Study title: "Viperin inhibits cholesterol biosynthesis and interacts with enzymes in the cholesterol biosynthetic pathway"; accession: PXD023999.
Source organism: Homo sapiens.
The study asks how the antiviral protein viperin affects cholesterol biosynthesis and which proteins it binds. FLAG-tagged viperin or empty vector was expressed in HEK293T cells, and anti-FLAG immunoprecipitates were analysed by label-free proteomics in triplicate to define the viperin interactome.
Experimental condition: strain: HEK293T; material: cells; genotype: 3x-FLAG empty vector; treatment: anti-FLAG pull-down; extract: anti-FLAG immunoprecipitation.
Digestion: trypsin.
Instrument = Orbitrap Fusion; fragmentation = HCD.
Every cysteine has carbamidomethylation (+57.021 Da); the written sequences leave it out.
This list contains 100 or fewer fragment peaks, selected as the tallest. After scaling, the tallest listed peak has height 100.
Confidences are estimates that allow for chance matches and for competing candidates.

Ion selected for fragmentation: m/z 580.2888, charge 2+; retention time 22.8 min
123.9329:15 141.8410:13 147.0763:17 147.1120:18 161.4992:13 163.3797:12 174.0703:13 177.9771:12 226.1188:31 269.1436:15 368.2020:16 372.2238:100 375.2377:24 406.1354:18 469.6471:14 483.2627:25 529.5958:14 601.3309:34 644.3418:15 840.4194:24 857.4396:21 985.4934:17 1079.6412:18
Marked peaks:
147.1120  y1
372.2238  y3
601.3309  y5
857.4396  y7
985.4934  y8
483.2627  y4-NH3
840.4194  y7-NH3
147.0763  a2
226.1188  internal QP
Call: SSQQQTQPQK 99%
Mods: none | Molecular formula: C46H78N16O19 | Intensity explained: 57% | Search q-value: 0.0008 | Order not fixed by the main ion series: T6-Q7, P8-Q9